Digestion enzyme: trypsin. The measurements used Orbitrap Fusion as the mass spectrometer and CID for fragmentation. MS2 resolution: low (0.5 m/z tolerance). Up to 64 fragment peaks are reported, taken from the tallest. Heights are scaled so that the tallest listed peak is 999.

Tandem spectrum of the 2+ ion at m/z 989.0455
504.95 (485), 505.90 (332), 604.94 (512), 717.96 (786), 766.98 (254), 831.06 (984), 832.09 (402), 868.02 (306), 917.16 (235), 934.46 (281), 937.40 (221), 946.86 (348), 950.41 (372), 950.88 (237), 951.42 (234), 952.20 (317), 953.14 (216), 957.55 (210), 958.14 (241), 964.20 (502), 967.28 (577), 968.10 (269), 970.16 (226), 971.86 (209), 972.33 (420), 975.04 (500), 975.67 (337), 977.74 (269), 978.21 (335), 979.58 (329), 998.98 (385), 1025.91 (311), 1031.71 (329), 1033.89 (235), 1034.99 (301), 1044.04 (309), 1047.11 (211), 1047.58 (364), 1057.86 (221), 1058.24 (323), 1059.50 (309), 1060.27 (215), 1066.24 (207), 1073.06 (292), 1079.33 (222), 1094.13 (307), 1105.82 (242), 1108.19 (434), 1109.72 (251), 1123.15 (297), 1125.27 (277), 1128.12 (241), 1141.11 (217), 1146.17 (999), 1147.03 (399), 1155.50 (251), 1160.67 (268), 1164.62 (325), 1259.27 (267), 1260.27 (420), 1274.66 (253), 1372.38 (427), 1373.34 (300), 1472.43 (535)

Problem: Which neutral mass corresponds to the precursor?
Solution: The expression (m/z − 1.00728) × 2 evaluates to 1976.076 Da.

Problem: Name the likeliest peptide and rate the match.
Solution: [TMT6plex]-EFVLLFMTFDEK[TMT6plex] (prob. 95%)

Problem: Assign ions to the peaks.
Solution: [(504.95, "y2"), (766.98, "y4"), (868.02, "y5"), (1146.17, "y7"), (1259.27, "y8"), (1372.38, "y9"), (604.94, "b3"), (717.96, "b4"), (831.06, "b5"), (978.21, "b6"), (1472.43, "b10"), (979.58, "parent-H2O^2"), (832.09, "b5 isotope"), (1147.03, "y7 isotope"), (1373.34, "y9 isotope")]

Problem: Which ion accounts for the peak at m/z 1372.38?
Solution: The ion at m/z 1372.38 is y9, corresponding to the last 9 residues (LLFMTFDEK), charge 1+.

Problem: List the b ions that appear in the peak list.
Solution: b3, b4, b5, b6 and b10.

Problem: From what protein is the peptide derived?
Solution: Coagulation factor V (F5, P12259), residues 1768 to 1779.